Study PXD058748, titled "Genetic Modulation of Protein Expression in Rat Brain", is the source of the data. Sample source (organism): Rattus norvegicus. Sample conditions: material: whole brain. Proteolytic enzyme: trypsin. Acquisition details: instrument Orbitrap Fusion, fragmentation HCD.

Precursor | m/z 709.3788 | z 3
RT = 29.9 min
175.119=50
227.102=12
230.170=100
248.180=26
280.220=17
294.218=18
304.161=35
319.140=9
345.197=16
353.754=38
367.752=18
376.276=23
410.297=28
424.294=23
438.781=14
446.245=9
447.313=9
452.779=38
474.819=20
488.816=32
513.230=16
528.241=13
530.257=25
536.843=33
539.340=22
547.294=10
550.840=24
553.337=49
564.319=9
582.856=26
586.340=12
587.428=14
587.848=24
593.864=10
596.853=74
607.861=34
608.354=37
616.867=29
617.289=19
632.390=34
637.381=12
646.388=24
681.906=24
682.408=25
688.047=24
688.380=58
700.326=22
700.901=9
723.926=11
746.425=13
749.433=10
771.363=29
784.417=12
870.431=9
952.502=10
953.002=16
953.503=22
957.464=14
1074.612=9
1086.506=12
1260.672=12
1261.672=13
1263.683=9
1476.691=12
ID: [TMT6plex]-K[TMT6plex]FLEESVAM[Oxidation]SPEER
Estimated confidence: 99%
PTMs: a TMT 6/10/11-plex tag on the N-terminus, a TMT 6/10/11-plex tag on K1 and oxidation on M9
Formula: C87[13C]8H154N20[15N]2O30S
Monoisotopic mass: 2125.1131 Da
Precursor error: +0.7 ppm
Share of listed intensity explained: 52%
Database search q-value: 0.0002
Organism: Rattus norvegicus
Measured neutral mass: 2125.115 Da
Annotation: 175.119 y1; 230.170 whole tag; 294.218 b1²⁺; 304.161 y2; 367.752 b2²⁺; 424.294 b3²⁺; 488.816 b4²⁺; 513.230 y4-NH3; 530.257 y4; 553.337 b5²⁺; 587.428 b1; 587.848 b6-H2O²⁺; 596.853 b6²⁺; 617.289 y5; 637.381 b7-H2O²⁺; 646.388 b7²⁺; 681.906 b8²⁺; 682.408 b8²⁺+i; 688.047 parent-CH4SO³⁺; 688.380 parent-CH4SO³⁺+i; 700.326 y6-CH4SO; 746.425 b9-H2O²⁺; 771.363 y7-CH4SO; 870.431 y8-CH4SO; 957.464 y9-CH4SO; 1086.506 y10-CH4SO